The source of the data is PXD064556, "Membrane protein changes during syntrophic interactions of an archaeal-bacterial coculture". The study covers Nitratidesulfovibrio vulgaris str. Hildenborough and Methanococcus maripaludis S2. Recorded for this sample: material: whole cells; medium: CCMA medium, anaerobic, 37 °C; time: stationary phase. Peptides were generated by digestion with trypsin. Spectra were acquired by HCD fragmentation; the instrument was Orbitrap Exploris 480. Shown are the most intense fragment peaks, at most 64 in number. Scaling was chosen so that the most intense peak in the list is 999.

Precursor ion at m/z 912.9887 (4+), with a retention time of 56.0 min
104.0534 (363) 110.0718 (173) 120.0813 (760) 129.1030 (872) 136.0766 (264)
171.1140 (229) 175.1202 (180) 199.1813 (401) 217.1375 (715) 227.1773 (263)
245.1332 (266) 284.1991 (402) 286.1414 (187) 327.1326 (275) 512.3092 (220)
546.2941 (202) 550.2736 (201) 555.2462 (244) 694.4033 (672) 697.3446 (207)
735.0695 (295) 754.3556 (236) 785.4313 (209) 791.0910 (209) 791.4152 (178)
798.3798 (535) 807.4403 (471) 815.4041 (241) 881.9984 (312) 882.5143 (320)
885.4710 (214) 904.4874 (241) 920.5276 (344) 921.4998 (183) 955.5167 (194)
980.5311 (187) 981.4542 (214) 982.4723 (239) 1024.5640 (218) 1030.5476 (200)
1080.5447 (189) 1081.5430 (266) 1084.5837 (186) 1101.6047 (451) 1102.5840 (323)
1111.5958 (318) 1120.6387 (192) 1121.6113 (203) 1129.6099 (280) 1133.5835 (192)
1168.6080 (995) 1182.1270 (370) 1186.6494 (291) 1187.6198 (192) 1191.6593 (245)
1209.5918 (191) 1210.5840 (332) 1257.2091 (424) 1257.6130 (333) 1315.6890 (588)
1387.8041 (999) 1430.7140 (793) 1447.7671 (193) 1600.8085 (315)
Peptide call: MLGDQLLKMVGFNPDNIDFIPVASLLGDNVFKK (0.90)
Elemental formula: C167H266N40O47S2
Precursor mass error: +4.4 ppm
Share of listed intensity explained: 58%
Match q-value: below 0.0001
Source protein: Elongation factor 1-alpha (tuf, Q6LXI1)
Residues: 167-199
Measured neutral mass: 3647.926 Da
Residues the ladder does not order: M1-L2, G3-M9, F12-N13, P14-I17, D18-I20, P21-V22, S24-L25, G27-K33
Fragment matches: [(807.4403, "y7"), (920.5276, "y8"), (1120.6387, "y10"), (1191.6593, "y11"), (1387.8041, "y13"), (694.4033, "y13(2+)"), (881.9984, "y16(2+)"), (1101.6047, "y20(2+)"), (245.1332, "b2"), (1030.5476, "b9"), (1129.6099, "b10"), (1186.6494, "b11"), (1447.7671, "b13"), (129.1030, "y1-H2O"), (1111.5958, "b10-H2O"), (1168.6080, "b11-H2O"), (1315.6890, "b12-H2O"), (1430.7140, "b13-NH3"), (217.1375, "a2"), (171.1140, "LG internal"), (199.1813, "LL-CO internal"), (227.1773, "LL internal"), (284.1991, "LLG internal"), (286.1414, "LGD internal"), (327.1326, "NPD internal"), (555.2462, "PDNID internal"), (104.0534, "immonium M"), (120.0813, "immonium F")]